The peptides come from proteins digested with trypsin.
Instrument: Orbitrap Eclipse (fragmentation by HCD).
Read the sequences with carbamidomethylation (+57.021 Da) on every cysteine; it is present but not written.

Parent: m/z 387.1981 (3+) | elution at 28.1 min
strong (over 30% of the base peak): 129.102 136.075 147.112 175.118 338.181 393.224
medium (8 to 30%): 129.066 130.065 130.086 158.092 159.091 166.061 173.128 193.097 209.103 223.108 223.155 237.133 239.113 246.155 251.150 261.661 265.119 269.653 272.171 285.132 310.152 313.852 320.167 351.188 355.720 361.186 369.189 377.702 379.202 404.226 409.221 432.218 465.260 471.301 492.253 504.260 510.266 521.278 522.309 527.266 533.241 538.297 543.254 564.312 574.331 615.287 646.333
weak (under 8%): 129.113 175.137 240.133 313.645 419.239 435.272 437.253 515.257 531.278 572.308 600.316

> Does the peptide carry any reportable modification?
None.

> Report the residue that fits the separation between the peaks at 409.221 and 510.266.
The spacing comes out at 101.045. That corresponds to threonine (T), residue mass 101.048.

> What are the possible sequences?
ATHVTEQFAR (prob. 0.99)

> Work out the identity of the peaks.
y1 (175.118), y2 (246.155), y3 (393.224), y4 (521.278), b3 (310.152), b4 (409.221), b5 (510.266), y1-NH3 (158.092), y4-NH3 (504.260), b5-H2O (492.253), internal THV (338.181), immonium R (129.113)

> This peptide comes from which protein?
Cullin-7 isoform X1 (Cul7, A0A9J7J2Q4), residues 1249 to 1258.

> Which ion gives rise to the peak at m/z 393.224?
Assignment for m/z 393.224: y3, i.e. the last 3 residues (FAR), charge 1+.

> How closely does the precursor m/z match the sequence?
Theoretical m/z = 387.2000, thus error = -4.9 ppm.

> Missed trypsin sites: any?
No missed sites.